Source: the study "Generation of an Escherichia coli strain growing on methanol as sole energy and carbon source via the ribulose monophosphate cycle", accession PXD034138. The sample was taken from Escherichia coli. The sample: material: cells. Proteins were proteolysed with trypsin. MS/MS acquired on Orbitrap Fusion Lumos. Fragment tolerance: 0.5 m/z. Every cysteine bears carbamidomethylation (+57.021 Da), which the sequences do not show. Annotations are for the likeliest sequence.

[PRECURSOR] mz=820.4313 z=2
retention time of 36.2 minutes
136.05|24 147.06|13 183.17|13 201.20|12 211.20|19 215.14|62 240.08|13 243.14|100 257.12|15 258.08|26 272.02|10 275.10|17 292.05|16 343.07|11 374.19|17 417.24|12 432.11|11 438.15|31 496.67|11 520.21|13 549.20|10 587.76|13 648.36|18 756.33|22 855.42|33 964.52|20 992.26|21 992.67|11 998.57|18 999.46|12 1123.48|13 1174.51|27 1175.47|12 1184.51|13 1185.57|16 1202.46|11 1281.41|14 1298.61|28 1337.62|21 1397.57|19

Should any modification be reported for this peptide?
No, none.

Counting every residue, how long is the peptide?
14 residues long.

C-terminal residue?
K, that is, lysine.

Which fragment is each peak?
147.06 [y1 +K], 275.10 [y2 +Q], 438.15 [y3 +Y], 648.36 [y5 +PL], 998.57 [y8 +GRH], 1184.51 [y10 +GE], 1298.61 [y11 +N], 1397.57 [y12 +V], 243.14 [b2 +IE], 855.42 [b8], 496.67 [b9++ +H], 1202.46 [b11 +PL], 257.12 [y2-H2O], 258.08 [y2-NH3], 1185.57 [b11-NH3], 215.14 [a2], 1337.62 [a12], 136.05 [immonium Y], 999.46 [y8 13C]

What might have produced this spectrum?
IEVNGEGRHPLYQK, 99%

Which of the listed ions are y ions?
y1, y2, y3, y5, y8, y10, y11 and y12.

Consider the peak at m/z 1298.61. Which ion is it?
That peak, m/z 1298.61, is y11: the last 11 residues (NGEGRHPLYQK), charge 1+.